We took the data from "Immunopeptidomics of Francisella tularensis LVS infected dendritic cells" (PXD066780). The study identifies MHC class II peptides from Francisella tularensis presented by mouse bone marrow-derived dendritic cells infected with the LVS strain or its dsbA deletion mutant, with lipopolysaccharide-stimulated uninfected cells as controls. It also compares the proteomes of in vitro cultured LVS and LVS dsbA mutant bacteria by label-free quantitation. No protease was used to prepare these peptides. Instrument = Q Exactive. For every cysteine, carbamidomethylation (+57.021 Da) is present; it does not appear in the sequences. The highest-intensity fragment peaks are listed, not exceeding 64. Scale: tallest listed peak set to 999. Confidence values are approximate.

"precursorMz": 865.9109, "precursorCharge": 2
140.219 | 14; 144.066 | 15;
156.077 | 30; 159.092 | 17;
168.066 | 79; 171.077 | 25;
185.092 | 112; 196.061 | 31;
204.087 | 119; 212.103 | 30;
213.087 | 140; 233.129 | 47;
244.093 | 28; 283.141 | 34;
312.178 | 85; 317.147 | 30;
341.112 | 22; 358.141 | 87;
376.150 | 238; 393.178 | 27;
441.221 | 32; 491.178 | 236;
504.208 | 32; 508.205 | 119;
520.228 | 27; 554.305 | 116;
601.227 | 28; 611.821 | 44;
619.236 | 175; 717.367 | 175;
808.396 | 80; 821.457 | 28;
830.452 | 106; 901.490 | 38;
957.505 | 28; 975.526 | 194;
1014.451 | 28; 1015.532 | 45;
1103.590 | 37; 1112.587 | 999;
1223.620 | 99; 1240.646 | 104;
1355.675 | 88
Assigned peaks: 156.077 -> y1 +H | 312.178 -> y2 +R | 441.221 -> y3 +E | 554.305 -> y4 +I | 717.367 -> y5 +Y | 830.452 -> y6 +I | 901.490 -> y7 +A | 1015.532 -> y8 +N | 1112.587 -> y9 +P | 1240.646 -> y10 +Q | 1355.675 -> y11 +D | 808.396 -> y13++ +PY | 213.087 -> b2 +DP | 376.150 -> b3 +Y | 491.178 -> b4 +D | 619.236 -> b5 +Q | 1014.451 -> b9 | 1223.620 -> y10-NH3 | 611.821 -> y10-H2O++ | 358.141 -> b3-H2O | 601.227 -> b5-H2O | 185.092 -> a2 | 212.103 -> internal-PN | 244.093 -> internal-DQ | 283.141 -> internal-PNA | 504.208 -> internal-PYDQ
Rank 1: DPYDQPNAIYIERH
Estimated confidence: very strong
Mods: none
Precursor error: +0.7 ppm
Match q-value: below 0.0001
Source protein: Sortilin-related receptor (Sorl1, O88307)
Organism: Mus musculus
Order taken from the database: none